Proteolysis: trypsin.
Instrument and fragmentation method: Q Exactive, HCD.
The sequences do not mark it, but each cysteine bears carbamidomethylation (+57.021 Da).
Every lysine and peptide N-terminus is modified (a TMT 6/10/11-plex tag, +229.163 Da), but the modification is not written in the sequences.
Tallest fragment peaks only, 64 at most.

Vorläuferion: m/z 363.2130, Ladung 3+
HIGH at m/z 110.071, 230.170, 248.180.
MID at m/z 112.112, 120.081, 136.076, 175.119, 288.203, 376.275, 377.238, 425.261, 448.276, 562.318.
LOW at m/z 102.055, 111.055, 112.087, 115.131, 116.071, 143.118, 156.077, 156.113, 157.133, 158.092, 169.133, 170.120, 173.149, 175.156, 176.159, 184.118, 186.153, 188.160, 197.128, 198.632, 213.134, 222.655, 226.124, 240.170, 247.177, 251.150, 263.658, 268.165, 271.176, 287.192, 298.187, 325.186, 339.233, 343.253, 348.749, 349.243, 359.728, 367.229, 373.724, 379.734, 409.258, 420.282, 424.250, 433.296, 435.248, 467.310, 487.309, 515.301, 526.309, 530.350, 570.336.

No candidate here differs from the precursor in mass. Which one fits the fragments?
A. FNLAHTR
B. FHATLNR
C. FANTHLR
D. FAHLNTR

Best fit: C
Totals of matched b and y ions: 2 for A, 2 for B, 9 for C and 3 for D.

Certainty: 98%
Ion assignments: 175.12 y1; 288.20 y2; 425.26 y3; 213.13 y3(2+); 526.31 y4; 263.66 y4(2+); 377.24 b1; 448.28 b2; 562.32 b3; 158.09 y1-NH3; 271.18 y2-NH3; 349.24 a1; 420.28 a2; 251.15 internal-HL; 110.07 H immonium; 112.09 R-NH3 immonium; 120.08 F immonium; 230.17 whole tag